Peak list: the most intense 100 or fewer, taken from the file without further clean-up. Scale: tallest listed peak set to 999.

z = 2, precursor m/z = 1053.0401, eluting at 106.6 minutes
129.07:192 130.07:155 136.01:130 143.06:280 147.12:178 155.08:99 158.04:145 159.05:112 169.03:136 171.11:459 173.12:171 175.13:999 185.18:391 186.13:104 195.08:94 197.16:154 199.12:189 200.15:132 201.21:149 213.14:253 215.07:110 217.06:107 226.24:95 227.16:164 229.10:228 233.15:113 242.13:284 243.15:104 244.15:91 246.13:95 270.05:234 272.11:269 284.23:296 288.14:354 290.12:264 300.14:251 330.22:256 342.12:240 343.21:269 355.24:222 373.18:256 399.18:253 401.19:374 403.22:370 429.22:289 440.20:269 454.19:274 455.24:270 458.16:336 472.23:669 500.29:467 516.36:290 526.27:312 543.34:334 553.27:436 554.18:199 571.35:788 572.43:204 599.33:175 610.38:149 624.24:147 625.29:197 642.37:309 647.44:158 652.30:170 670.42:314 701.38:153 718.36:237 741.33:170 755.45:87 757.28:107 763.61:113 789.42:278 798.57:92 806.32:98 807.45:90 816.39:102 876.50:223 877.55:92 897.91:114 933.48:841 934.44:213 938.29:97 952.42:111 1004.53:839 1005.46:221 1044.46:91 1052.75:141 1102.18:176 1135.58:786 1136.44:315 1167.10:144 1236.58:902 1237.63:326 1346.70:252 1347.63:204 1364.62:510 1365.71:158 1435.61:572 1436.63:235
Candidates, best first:
1. AVATDLVAQTMAGSAAMLLDR 99%
PTMs: none; Elemental formula: C88H153N25O30S2; Calculated monoisotopic mass: 2104.0657 Da; Explained intensity: 57%; Source protein: Pyrroline-5-carboxylate reductase (proC, I7F763); Residues: 201-221; Species: Mycolicibacterium smegmatis; Residues whose order the peaks leave open: A1-V2
Marked peaks:
a2	143.06
y1-NH3	158.04
b2	171.11
y1	175.13
b3	242.13
y2-H2O	272.11
y2	290.12
b4	343.21
y3	403.22
b5-H2O	440.20
b5	458.16
y4	516.36
a6	543.34
b6-H2O	553.27
b6-H2O M+1	554.18
b6	571.35
b6 M+1	572.43
a7	642.37
y5	647.44
b7-H2O	652.30
b7	670.42
y6-NH3	701.38
y6	718.36
b8	741.33
y7	789.42
y8	876.50
y8 M+1	877.55
y9	933.48
y9 M+1	934.44
b10-H2O	952.42
y10	1004.53
y10 M+1	1005.46
y11	1135.58
y11 M+1	1136.44
y12	1236.58
y12 M+1	1237.63
y13-H2O	1346.70
y13	1364.62
y13 M+1	1365.71
y14	1435.61
y14 M+1	1436.63

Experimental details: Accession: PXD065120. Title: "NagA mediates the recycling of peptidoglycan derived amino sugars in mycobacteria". The sample analysed here came from Mycolicibacterium smegmatis. The sample: material: whole cells; medium: Middlebrook 7H9; time: mid-exponential phase (OD600 0.8); genotype: nagA deletion mutant. The proteins had been digested by trypsin. Acquisition instrument: Orbitrap Fusion. Fragment masses are of low resolution, good to about 0.5 m/z.